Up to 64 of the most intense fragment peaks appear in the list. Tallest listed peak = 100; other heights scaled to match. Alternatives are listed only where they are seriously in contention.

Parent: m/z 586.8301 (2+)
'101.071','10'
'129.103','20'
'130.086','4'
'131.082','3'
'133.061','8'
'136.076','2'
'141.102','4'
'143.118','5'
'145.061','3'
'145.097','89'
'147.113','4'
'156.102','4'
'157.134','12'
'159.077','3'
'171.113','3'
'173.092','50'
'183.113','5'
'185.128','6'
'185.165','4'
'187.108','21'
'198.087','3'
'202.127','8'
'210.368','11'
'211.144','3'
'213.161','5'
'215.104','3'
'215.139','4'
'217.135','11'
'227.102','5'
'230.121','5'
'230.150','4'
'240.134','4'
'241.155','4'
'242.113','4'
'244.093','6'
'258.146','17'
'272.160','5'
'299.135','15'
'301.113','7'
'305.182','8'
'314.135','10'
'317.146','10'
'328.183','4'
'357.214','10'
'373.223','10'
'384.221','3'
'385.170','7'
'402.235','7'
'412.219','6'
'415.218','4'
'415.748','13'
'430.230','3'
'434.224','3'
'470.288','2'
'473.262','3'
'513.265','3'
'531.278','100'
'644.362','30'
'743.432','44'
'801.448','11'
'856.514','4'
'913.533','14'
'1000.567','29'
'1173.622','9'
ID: none found
Precursor neutral mass: 1171.646 Da

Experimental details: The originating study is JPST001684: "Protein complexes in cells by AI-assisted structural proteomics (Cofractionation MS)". Source species: Bacillus subtilis subsp. subtilis str. 168. The sample: strain: 168. Proteins were digested with trypsin. Tandem mass spectra were obtained on Q Exactive.